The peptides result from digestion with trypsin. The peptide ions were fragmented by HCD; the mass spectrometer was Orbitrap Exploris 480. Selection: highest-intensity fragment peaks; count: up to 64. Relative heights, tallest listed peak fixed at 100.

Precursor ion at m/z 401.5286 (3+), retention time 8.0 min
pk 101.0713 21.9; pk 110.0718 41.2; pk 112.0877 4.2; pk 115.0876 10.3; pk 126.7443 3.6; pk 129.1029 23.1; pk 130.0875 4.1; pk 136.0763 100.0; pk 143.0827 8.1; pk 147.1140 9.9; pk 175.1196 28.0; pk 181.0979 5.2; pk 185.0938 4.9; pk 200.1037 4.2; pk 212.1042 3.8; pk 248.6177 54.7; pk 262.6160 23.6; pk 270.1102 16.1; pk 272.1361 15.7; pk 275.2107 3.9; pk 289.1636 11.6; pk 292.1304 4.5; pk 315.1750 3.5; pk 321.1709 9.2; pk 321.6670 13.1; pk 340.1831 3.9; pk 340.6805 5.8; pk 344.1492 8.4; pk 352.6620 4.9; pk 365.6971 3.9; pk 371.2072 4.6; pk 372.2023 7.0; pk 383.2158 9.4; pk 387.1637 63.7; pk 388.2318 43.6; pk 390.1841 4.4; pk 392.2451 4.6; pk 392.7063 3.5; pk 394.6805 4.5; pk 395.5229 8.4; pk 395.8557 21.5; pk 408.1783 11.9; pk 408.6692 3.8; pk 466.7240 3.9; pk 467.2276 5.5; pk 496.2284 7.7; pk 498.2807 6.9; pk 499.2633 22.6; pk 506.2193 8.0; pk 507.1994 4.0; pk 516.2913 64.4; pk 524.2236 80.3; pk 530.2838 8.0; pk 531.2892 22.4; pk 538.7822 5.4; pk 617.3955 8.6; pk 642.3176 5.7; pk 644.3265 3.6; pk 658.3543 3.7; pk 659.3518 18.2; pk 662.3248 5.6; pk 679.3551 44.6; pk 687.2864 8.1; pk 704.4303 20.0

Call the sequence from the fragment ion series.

With m/z 401.5286 and charge 3+, the precursor has a neutral mass of 1201.564 Da.

y series read C-terminus first; origin at water plus a proton (19.018):
y1 175.1196: +156.1018 = R
y2 289.1636: +114.0440 = N
y3 388.2318: +99.0682 = V
y4 516.2913: +128.0595 = Q
y5 679.3551: +163.0638 = Y
Subtracting the last y ion from MH+: 523.22 = an unassigned stretch

In the b series, reading runs from the N-terminus and begins at a proton (1.007):
b2 272.1361: +271.1288 = a gap, perhaps D + R
b3 387.1637: +115.0276 = D
b4 524.2236: +137.0599 = H
b5 687.2864: +163.0628 = Y

Putting the steps together: (271.1288 Da)DHYQVNR. This is not a full sequence.

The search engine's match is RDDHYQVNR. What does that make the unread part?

271.1288: RD, 271.128 by calculation
Calculated mass 1201.559 Da; observed 1201.564 Da.

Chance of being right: 0.99
Interpreted peaks:
- immonium Q, 101.0713
- immonium H, 110.0718
- immonium R-NH3, 112.0877
- immonium Y, 136.0763
- y1, 175.1196
- b4++, 262.6160
- b2, 272.1361
- y2, 289.1636
- int(YQ), 292.1304
- y5++, 340.1831
- b5++, 344.1492
- y3-NH3, 371.2072
- b3, 387.1637
- y3, 388.2318
- prec-H2O+++, 395.5229
- prec-NH3+++, 395.8557
- b6++, 408.1783
- a4, 496.2284
- y4-H2O, 498.2807
- y4-NH3, 499.2633
- b4-NH3, 507.1994
- y4, 516.2913
- b4, 524.2236
- y5-NH3, 662.3248
- y5, 679.3551
- b5, 687.2864